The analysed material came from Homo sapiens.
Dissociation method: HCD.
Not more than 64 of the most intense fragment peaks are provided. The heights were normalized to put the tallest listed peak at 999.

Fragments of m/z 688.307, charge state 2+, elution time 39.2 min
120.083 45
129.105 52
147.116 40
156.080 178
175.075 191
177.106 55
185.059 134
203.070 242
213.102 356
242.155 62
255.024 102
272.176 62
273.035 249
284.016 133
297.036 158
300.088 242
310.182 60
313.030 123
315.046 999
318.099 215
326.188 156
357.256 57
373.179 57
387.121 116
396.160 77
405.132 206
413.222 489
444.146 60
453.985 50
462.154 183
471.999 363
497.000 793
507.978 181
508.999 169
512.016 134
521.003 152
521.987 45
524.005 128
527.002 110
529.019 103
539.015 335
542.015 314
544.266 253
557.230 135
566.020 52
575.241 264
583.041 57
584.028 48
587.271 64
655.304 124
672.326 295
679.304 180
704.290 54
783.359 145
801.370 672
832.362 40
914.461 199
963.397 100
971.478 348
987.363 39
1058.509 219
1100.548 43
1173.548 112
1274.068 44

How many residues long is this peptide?
13 residues in total.

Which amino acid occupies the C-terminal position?
That is histidine (H).

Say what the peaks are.
y2 213.102
b6 575.241
y5 544.266
b2 203.070
b3-H2O 300.088
b3 318.099
b4 405.132
a2 175.075
b5 462.154
y1 156.080
y3 326.188
b6-H2O 557.230
b2-H2O 185.059
b4-H2O 387.121
int AIG 242.155
b5-H2O 444.146
int DSGL 373.179
b7 704.290

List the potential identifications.
- DSDSGLEKM(+15.99)AIGH (0.99)